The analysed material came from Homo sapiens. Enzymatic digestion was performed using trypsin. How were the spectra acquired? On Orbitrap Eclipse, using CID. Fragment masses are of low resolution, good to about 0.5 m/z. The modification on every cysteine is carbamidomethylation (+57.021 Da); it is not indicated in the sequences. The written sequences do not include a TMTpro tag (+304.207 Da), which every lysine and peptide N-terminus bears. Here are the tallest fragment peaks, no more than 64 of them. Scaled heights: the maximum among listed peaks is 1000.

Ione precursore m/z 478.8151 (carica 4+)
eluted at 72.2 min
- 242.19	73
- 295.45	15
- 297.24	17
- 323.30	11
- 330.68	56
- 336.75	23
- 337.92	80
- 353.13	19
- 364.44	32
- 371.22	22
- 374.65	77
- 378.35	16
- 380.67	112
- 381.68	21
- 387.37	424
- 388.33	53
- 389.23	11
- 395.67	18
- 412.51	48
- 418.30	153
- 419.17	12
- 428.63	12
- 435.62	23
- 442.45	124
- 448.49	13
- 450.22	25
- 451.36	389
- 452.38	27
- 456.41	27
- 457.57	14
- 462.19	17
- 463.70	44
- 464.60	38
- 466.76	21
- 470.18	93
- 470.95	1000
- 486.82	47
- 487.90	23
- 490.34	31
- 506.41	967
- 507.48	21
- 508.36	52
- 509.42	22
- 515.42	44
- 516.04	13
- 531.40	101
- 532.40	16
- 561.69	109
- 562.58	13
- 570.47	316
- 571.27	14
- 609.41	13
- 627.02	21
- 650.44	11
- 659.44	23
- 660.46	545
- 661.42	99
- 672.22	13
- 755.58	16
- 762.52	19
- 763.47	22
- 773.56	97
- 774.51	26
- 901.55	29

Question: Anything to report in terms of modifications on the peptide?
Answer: No modification to report.

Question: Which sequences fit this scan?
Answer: LIELQAGKK - 99%

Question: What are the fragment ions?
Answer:
y3++ 470.95
y4++ 506.41
b3 660.46
b4++ 387.37
y1 451.36
y5++ 570.47
b1 418.30
y2++ or b5-H2O++ 442.45
y5+++ 380.67
b2 531.40
b3 13C 661.42
b4 773.56
b6++ 486.82
b7++ 515.42
b5 901.55
y1 13C 452.38
b4 13C 774.51
y6++ 627.02
b2 13C 532.40
b1 13C 419.17

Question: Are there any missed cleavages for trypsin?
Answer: 1 found, after K8.

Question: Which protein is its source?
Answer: Glucosidase 2 subunit beta (PRKCSH, P14314), residues 159 to 167.

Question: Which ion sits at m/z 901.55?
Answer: The peak at m/z 901.55 is assigned to b5, which represents the first 5 residues (LIELQ), charge 1+.

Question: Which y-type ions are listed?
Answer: y1, y3, y4, y5 and y6.